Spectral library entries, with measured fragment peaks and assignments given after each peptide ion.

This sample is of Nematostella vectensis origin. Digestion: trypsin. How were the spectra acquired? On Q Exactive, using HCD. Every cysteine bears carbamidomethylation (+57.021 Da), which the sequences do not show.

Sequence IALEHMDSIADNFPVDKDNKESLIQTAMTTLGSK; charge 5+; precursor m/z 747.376
[291.166, 0.252] y3
[301.115, 0.190] internal-ADN
[312.156, 0.118] internal-PVD
[402.180, 0.148]
[403.183, 0.168]
[404.251, 0.168] y4
[420.187, 0.104]
[491.755, 0.151]
[505.301, 0.236] y5
[516.269, 0.161]
[563.790, 0.101]
[564.310, 0.140] b5
[598.785, 0.097] b11++
[606.346, 0.623] y6
[620.332, 0.153]
[655.805, 0.130] b12++
[656.302, 0.132] b12++ isotope
[729.342, 0.183] b13++
[737.386, 0.852] y7
[753.725, 0.139]
[759.402, 0.154] y21+++
[808.423, 0.587] y8
[810.397, 0.127]
[827.403, 0.113] b15++
[827.658, 0.099]
[861.429, 0.146]
[879.404, 0.338] b8-H2O
[888.191, 0.168]
[888.437, 0.232]
[897.412, 0.583] b8
[901.437, 0.146]
[901.695, 0.130]
[902.928, 0.185]
[905.697, 0.097]
[905.943, 0.294]
[906.200, 0.248]
[908.449, 0.141] y25+++
[909.468, 1.000] y9
[948.984, 0.098]
[959.456, 0.203]
[968.451, 0.104]
[992.486, 0.168] b9-H2O
[1002.501, 0.106]
[1010.493, 0.181] b9
[1012.456, 0.100]
[1013.501, 0.115] y28+++
[1015.997, 0.219]
[1019.521, 0.139] y10-H2O
[1020.507, 0.245] y10-NH3
[1037.529, 0.548] y10
[1040.533, 0.102] y19++
[1081.537, 0.110] b10
[1083.479, 0.131]
[1094.581, 0.100]
[1095.584, 0.107]
[1126.570, 0.205]
[1127.560, 0.137]
[1138.591, 0.241] y21++
[1150.614, 0.147] y11
[1196.561, 0.140] b11
[1197.538, 0.200]
[1239.658, 0.275]
[1310.603, 0.179] b12
[1457.671, 0.097] b13
Probability: 0.99

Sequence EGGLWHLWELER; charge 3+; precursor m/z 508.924
[110.072, 0.384] imm(H)
[120.066, 0.069]
[120.081, 0.843]
[129.102, 0.343]
[130.065, 0.347]
[132.081, 0.117]
[132.102, 0.126]
[136.076, 0.202]
[141.066, 0.119]
[141.102, 0.043]
[143.118, 0.379] internal-GL-CO
[147.076, 0.130]
[147.113, 0.088]
[157.097, 0.113]
[159.092, 1.000] imm(W)
[166.061, 0.069]
[169.061, 0.284] b2-H2O
[170.060, 0.115]
[171.113, 0.110] internal-GL
[175.119, 0.466] y1
[187.087, 0.127]
[187.144, 0.071]
[188.071, 0.136]
[198.087, 0.091]
[201.069, 0.076]
[201.123, 0.086]
[215.139, 0.087]
[217.136, 0.082]
[219.079, 0.126]
[223.155, 0.171] internal-HL-CO
[224.118, 0.110]
[233.165, 0.073]
[237.124, 0.069]
[247.075, 0.264]
[251.150, 0.213] internal-HL
[287.134, 0.071] y2-NH3
[294.180, 0.082]
[296.149, 0.073] internal-WH-CO
[304.161, 0.190] y2
[307.119, 0.180]
[311.171, 0.274]
[324.145, 0.684] internal-WH
[381.212, 0.142]
[417.245, 0.523] y3
[437.230, 0.354] internal-LWH
[467.239, 0.100]
[491.759, 0.527] y7++
[520.249, 0.127]
[525.246, 0.073] b5-H2O
[528.280, 0.289] y4-H2O
[546.289, 0.563] y4
[567.279, 0.083]
[576.285, 0.413] y8-NH3++
[584.799, 0.324] y8++
[634.311, 0.079]
[641.361, 0.149]
[662.304, 0.248] b6-H2O
[732.366, 0.675] y5
[748.352, 0.043]
[772.403, 0.219]
[775.382, 0.147] b7-H2O
[845.450, 0.758] y6
[887.432, 0.348]
[982.504, 0.105] y7
Probability: 0.99